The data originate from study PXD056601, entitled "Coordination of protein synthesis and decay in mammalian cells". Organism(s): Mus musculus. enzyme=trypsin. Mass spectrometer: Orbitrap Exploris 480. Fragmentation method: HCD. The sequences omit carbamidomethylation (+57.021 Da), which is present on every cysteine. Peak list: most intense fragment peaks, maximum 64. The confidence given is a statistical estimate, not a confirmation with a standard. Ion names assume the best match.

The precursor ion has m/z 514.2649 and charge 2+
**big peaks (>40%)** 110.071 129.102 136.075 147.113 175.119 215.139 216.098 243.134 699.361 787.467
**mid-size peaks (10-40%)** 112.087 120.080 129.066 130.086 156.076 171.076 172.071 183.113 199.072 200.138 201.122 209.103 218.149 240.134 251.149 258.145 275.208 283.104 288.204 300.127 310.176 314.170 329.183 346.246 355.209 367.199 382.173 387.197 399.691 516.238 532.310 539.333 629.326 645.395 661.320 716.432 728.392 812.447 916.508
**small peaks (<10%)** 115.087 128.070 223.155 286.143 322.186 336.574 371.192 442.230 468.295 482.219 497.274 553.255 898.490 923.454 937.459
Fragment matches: 175.119: y1, 387.197: y3, 516.238: y4, 629.326: y5, 728.392: y6, 172.071: b2, 300.127: b3, 283.104: b3-NH3, 382.173: b4-NH3, 112.087: R-NH3 immonium
Peptide call: NGQVIEPDR (prob. 90%)
PTMs: none; Chemical formula: C42H70N14O16; Intensity explained: 15%; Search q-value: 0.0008; Order not fixed by the main ion series: N1-G2, P7-D8